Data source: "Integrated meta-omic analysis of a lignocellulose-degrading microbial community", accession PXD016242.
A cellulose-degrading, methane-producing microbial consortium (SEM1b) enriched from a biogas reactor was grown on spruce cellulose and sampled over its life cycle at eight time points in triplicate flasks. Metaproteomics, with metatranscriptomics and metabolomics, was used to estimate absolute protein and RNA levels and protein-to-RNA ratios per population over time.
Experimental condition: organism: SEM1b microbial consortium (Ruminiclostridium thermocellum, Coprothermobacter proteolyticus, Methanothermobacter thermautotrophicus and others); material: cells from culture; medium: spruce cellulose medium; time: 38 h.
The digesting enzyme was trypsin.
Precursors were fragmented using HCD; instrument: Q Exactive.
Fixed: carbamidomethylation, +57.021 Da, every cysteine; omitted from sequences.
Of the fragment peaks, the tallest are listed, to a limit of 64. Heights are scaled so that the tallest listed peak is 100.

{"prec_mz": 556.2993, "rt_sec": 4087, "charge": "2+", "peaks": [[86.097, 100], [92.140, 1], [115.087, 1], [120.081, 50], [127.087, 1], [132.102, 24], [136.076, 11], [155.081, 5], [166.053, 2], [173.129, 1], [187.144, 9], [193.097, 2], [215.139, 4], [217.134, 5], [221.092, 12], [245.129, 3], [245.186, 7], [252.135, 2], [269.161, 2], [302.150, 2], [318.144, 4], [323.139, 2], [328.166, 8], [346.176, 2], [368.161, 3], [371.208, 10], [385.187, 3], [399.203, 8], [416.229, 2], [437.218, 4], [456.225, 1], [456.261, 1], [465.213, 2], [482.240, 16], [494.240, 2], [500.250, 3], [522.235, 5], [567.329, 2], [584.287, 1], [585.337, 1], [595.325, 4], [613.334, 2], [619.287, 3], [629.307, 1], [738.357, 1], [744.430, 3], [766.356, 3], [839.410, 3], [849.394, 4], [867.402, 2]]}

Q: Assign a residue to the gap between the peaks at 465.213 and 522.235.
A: Subtraction gives 57.022, which matches the residue mass of glycine (G) (57.021).

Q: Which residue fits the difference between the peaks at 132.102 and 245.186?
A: For a gap of 113.084, the match is leucine or isoleucine (L/I), with residue mass 113.084.

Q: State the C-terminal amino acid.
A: Leucine or isoleucine, symbol L/I.

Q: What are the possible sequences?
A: YGFPGPFTIL
Reliability: 99%
Other contenders: n/a

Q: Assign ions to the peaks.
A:
* 86.097 = imm L/I
* 120.081 = imm F
* 127.087 = internal-PG-28
* 132.102 = y1
* 136.076 = imm Y
* 155.081 = internal-PG
* 187.144 = internal-TI-28
* 193.097 = a2
* 215.139 = internal-TI
* 217.134 = internal-FP-28
* 221.092 = b2
* 245.129 = internal-FP
* 245.186 = y2
* 252.135 = internal-PGP
* 302.150 = internal-GFP
* 328.166 = internal-PFT-18
* 346.176 = internal-PFT
* 368.161 = b3
* 399.203 = internal-FPGP
* 437.218 = a4
* 465.213 = b4
* 494.240 = a5
* 500.250 = internal-PGPFT
* 522.235 = b5
* 613.334 = internal-PGPFTI
* 619.287 = b6
* 738.357 = a7
* 744.430 = y7
* 766.356 = b7
* 839.410 = a8
* 849.394 = b8-18
* 867.402 = b8